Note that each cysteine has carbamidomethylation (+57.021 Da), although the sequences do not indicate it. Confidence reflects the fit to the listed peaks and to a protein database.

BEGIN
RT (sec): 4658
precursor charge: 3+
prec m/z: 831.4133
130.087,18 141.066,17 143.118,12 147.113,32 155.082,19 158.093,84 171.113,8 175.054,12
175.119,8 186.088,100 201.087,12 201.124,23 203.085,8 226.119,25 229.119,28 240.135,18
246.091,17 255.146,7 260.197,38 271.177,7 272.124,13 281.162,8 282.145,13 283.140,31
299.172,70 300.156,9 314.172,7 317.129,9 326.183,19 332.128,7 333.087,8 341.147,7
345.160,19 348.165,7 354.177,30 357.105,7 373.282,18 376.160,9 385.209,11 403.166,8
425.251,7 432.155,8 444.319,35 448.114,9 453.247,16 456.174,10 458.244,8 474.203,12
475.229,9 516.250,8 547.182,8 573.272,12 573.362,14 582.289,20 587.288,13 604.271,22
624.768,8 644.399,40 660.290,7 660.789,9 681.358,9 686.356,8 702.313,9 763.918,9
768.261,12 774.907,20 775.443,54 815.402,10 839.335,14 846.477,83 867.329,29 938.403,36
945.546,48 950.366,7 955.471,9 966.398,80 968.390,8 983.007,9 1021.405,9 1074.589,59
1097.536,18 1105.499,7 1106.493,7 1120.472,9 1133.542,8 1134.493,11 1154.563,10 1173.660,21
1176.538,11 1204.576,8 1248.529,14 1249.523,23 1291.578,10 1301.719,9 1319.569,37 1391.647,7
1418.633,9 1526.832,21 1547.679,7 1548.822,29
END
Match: NAIDDGCVVPGAGAVEVAMAEALIK with a sodium ion in place of a proton (+21.982 Da) (unlocalised) (90%)
Protein: T-complex protein 1 subunit zeta (CCT6A, P40227) | Taxon: Homo sapiens
Ions assigned:
* 130.087 = y1-NH3
* 143.118 = internal AV-CO
* 147.113 = y1
* 155.082 = internal PG
* 158.093 = a2
* 171.113 = internal AV
* 186.088 = b2
* 201.087 = internal AE
* 201.124 = internal ID-CO
* 203.085 = internal AM
* 226.119 = internal PGA
* 229.119 = internal ID
* 260.197 = y2
* 271.177 = a3
* 272.124 = internal AEA
* 281.162 = b3-H2O
* 282.145 = b3-NH3
* 283.140 = internal PGAG
* 299.172 = b3
* 300.156 = internal AID
* 314.172 = internal EAL
* 317.129 = internal GCV
* 332.128 = internal MAE
* 354.177 = internal PGAGA
* 373.282 = y3
* 385.209 = internal AEAL
* 403.166 = internal AMAE
* 444.319 = y4
* 453.247 = internal PGAGAV
* 573.362 = y5
* 644.399 = y6
* 763.918 = y16²⁺
* 768.261 = b7
* 775.443 = y7
* 839.335 = a8
* 846.477 = y8
* 867.329 = b8
* 938.403 = a9
* 945.546 = y9
* 966.398 = b9
* 1074.589 = y10
* 1097.536 = y22²⁺
* 1120.472 = b11
* 1173.660 = y11
* 1248.529 = b13
* 1291.578 = a14
* 1301.719 = y13
* 1319.569 = b14
* 1418.633 = b15
* 1526.832 = y16
* 1547.679 = b16

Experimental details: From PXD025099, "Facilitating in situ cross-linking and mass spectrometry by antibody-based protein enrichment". organism=Homo sapiens. The study tests whether antibody-based enrichment after in situ cross-linking of living cells raises the number of cross-links identified on a target protein and its interactors. Here cell lysates were immunoprecipitated with an antibody against the CCT chaperonin, after no cross-linking, formaldehyde cross-linking or DSS cross-linking. Conditions of this sample: treatment: no cross-linker; extract: anti-CCT antibody immunoprecipitation. Proteins were digested with trypsin. Mass spectrometer: Q Exactive HF. Fragmentation method: HCD.